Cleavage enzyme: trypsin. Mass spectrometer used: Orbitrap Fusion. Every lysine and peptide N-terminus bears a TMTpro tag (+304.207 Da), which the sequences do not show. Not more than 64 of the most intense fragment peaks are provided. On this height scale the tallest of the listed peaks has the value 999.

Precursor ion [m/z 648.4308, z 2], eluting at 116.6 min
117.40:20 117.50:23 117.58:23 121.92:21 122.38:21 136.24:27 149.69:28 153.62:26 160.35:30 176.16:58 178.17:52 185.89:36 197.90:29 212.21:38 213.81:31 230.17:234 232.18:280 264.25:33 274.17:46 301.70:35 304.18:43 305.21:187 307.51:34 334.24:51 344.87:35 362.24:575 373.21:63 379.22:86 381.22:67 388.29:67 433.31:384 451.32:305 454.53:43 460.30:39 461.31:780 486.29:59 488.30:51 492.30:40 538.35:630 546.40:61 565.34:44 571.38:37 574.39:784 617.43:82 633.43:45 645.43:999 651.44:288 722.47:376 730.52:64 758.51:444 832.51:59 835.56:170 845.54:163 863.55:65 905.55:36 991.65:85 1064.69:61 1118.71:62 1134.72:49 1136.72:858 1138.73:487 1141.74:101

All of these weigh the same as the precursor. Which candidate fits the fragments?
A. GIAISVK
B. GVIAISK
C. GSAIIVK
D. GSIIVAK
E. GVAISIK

The answer is GVIAISK, option B.

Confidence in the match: secure, 99%
Ions assigned: whole tag = 305.21; a1 = 334.24; b1 = 362.24; a2 = 433.31; y1 = 451.32; b2 = 461.31; y2 = 538.35; a3 = 546.40; b3 = 574.39; a4 = 617.43; y3-18 = 633.43; b4 = 645.43; y3 = 651.44; y4 = 722.47; a5 = 730.52; b5 = 758.51; y5 = 835.56; b6 = 845.54